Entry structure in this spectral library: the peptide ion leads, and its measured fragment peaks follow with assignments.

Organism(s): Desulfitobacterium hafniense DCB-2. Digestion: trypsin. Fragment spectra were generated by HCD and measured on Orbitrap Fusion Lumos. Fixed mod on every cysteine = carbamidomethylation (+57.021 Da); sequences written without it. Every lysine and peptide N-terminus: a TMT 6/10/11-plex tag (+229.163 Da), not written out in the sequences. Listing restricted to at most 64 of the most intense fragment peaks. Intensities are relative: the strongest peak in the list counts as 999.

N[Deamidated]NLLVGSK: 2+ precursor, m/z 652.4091
116.0715 24
136.0768 54
158.0936 24
173.1509 36
175.1204 47
176.1611 46
178.2544 67
184.0730 23
186.1543 44
188.1611 83
200.1411 44 int(NL-CO)
228.1362 55 int(NL)
230.0791 33
230.1720 761 whole tag
230.1786 29
246.1581 25
247.1986 28
248.1828 264
250.1205 28
273.2147 238
293.1156 26
301.2096 24
341.2212 51 int(NLL)
343.1634 24
345.2003 999 b1
376.2792 229 y1
416.2737 36
418.1375 40
431.2491 22 a2
459.2444 221 b2
463.3120 116 y2
485.3326 23
490.3233 43
502.3229 28 y3-H2O
520.3340 453 y3
524.2916 23
544.3345 165 a3
566.3267 50
572.3295 280 b3
589.3925 26
619.4032 307 y4
637.8389 22
643.4031 89 p-H2O++
657.4193 115 a4
685.4142 334 b4
702.4767 35
732.4881 173 y5
756.4866 42 a5
784.4828 197 b5
841.5050 52 b6
845.5737 77 y6
910.5255 23 b7-H2O
928.5396 52 b7
942.5937 41 y7-NH3
946.5494 43
959.6168 481 y7
1028.6393 29
1074.6440 140
1127.6725 33
1128.6659 53
1131.6719 42
1145.6844 209
1146.6823 313
1148.6917 179
Reliability: 0.99